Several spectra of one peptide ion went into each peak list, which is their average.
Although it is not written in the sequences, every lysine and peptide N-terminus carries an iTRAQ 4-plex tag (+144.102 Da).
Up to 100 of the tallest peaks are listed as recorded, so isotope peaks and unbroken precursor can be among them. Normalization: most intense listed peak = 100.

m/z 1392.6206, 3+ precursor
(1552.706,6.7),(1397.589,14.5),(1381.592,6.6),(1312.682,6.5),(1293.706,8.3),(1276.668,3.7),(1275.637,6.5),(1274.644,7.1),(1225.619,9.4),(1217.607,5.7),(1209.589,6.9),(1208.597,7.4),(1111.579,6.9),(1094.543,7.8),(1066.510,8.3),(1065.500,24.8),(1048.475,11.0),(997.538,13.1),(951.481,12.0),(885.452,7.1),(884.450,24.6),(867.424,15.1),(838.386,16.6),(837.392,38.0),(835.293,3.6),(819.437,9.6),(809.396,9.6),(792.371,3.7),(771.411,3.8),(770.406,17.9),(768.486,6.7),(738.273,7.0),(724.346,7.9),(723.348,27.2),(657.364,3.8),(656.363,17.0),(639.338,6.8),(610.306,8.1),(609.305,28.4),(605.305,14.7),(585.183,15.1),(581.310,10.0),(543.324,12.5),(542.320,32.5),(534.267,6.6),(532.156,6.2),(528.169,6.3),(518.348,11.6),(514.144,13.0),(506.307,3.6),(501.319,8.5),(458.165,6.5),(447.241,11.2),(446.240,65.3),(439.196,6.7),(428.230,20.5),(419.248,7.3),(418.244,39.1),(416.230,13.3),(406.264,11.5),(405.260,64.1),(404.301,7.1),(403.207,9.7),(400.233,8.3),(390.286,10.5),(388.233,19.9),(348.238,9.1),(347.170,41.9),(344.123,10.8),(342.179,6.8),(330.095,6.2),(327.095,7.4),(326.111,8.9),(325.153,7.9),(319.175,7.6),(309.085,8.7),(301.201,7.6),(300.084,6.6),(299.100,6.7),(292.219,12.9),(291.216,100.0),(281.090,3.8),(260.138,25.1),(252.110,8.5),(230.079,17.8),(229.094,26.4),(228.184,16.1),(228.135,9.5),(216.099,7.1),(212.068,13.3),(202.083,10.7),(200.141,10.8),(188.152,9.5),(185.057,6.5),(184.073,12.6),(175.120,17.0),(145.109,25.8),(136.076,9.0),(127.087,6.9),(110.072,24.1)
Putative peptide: DSVYNNLDSNDNNINSNDNNINNNDNNLNNNHNK
Confidence: 99%
Modifications: only the fixed ones; Chemical formula: C159[13C]6H255N57[15N]2O69; Monoisotopic mass: 4174.8401 Da; Share of listed intensity explained: 71%; Cleavages seen: 16 of 33; Order not shown by the fragments: L7-D8, S9-D25
Marked peaks:
| m/z | ion |
|---|---|
| 110.072 | imm H |
| 136.076 | imm Y |
| 145.109 | cleaved tag |
| 184.073 | int SN-H2O |
| 200.141 | int NL-CO |
| 202.083 | int SN |
| 228.135 | int NL |
| 229.094 | int NN |
| 230.079 | int ND |
| 252.110 | int NH |
| 260.138 | b1 |
| 291.216 | y1 |
| 292.219 | y1 isotope |
| 319.175 | a2 |
| 342.179 | int NNL |
| 344.123 | int NDN |
| 347.170 | b2 |
| 388.233 | y2-NH3 |
| 405.260 | y2 |
| 406.264 | y2 isotope |
| 418.244 | a3 |
| 419.248 | a3 isotope |
| 428.230 | b3-H2O |
| 446.240 | b3 |
| 447.241 | b3 isotope |
| 458.165 | int NDNN |
| 542.320 | y3 |
| 543.324 | y3 isotope |
| 581.310 | a4 |
| 609.305 | b4 |
| 610.306 | b4 isotope |
| 639.338 | y4-NH3 |
| 656.363 | y4 |
| 657.364 | y4 isotope |
| 723.348 | b5 |
| 724.346 | b5 isotope |
| 770.406 | y5 |
| 771.411 | y5 isotope |
| 809.396 | a6 |
| 837.392 | b6 |
| 838.386 | b6 isotope |
| 867.424 | y6-NH3 |
| 884.450 | y6 |
| 885.452 | y6 isotope |
| 997.538 | y7 |
| 1048.475 | b8-NH3 |
| 1065.500 | b8 |
| 1066.510 | b8 isotope |
| 1094.543 | y8-NH3 |
| 1111.579 | y8 |
| 1208.597 | y9-NH3 |
| 1209.589 | y9-NH3 isotope |
| 1225.619 | y9 |

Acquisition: Organism: Plasmodium falciparum. Fragmented by HCD.